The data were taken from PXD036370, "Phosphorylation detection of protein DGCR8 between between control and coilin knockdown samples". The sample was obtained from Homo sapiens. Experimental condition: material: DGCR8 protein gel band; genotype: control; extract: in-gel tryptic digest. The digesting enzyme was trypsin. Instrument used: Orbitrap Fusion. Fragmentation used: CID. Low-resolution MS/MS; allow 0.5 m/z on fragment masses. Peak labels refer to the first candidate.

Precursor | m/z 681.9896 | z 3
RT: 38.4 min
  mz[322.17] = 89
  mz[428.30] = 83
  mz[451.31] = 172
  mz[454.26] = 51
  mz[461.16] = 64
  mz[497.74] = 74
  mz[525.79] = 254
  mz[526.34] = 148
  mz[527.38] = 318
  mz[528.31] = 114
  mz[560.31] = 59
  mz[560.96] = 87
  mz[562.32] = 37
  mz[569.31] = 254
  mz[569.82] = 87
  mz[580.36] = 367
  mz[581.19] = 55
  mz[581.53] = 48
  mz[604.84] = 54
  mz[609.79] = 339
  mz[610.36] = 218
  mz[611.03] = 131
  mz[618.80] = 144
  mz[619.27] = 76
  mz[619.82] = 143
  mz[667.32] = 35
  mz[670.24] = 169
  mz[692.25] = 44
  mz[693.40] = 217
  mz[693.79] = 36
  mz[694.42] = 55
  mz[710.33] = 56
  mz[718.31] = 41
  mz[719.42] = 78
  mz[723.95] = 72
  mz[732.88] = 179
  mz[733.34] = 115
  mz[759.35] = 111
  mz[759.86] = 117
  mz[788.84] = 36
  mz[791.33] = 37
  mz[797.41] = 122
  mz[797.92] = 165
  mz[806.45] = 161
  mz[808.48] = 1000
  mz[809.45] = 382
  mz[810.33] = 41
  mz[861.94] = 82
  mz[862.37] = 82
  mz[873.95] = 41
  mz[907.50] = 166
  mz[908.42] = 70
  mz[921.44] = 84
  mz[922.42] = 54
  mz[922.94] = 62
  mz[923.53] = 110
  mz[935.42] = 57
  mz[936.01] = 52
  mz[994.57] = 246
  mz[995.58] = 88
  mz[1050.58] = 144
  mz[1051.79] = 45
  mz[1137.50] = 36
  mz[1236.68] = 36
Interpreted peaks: -
Rank 1: unknown
Observed mass: 2042.947 Da